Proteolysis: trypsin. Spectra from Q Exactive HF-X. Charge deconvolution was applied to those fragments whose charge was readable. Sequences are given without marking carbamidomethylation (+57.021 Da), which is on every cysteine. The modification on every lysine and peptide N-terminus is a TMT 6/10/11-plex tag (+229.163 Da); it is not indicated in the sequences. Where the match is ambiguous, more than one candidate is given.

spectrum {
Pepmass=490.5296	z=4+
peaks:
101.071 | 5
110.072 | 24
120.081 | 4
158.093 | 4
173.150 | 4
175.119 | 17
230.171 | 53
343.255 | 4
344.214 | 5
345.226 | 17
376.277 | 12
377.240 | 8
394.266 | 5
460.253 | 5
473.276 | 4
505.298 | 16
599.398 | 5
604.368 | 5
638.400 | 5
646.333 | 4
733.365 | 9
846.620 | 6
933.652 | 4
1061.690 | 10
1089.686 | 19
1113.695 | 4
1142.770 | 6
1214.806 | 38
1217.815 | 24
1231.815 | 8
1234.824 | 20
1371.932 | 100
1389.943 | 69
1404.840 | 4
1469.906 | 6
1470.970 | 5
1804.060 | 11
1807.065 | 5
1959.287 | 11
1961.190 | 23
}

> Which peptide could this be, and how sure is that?
FQVQKHSWDGLR (prob. 0.99)

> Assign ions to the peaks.
101.071 → imm(Q)
110.072 → imm(H)
120.081 → imm(F)
158.093 → y1-NH3
175.119 → y1
230.171 → whole tag
345.226 → y3
377.240 → b1
460.253 → y4
505.298 → b2
604.368 → b3
646.333 → y5
733.365 → y6
1061.690 → a5
1089.686 → b5